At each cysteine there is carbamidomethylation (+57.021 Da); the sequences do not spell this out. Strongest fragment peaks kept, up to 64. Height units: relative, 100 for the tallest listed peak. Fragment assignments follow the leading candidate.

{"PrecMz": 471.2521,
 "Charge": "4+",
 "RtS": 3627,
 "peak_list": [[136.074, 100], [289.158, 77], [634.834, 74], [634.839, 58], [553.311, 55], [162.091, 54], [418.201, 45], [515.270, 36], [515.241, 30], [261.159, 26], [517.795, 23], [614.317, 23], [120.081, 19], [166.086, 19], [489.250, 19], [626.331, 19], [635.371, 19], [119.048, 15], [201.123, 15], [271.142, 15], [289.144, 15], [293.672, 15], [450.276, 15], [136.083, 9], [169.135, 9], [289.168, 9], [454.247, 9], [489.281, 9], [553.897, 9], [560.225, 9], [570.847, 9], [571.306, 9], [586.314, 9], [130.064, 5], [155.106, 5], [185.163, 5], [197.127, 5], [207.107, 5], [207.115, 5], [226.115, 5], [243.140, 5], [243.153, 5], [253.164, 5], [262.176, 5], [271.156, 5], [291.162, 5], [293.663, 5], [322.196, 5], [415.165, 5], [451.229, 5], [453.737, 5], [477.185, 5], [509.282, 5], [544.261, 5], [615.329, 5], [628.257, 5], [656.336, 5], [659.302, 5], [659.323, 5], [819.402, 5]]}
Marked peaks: 120.081 imm(F), 136.074 imm(Y), 162.091 a(1), 169.135 internal-PV-CO, 197.127 internal-PV, 261.159 a(2), 271.142 b(2)-H2O, 289.158 b(2), 418.201 b(3), 450.276 y(3), 509.282 y(8)-NH3²⁺, 515.241 b(4), 517.795 y(8)²⁺, 553.311 y(9)²⁺, 586.314 b(10)-NH3²⁺, 614.317 b(5), 615.329 b(5) isotope, 626.331 y(10)-NH3²⁺, 634.839 y(10)²⁺
Putative peptide: (ac)-FVEPVYAAIRDEFRK
Est. probability: 0.80
Alternative assignments: something unlisted 0.20
Neutral mass: 1880.979 Da

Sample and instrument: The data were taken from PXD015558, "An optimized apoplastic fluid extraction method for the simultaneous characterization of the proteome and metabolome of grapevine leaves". Sample organism: Vitis vinifera. The study optimises a vacuum-infiltration-centrifugation method to extract apoplastic fluid from grapevine leaves for simultaneous proteome and metabolome profiling. Two cultivars, Trincadeira and Regent, were sampled from clonal plants. Proteins were fractionated by 1D gel and digested in-gel. Experimental condition: material: leaf apoplastic fluid; extract: apoplastic proteins, methanol/ammonium acetate precipitated, in-gel trypsin digest. Proteins were digested with trypsin. The instrument used was TripleTOF 6600.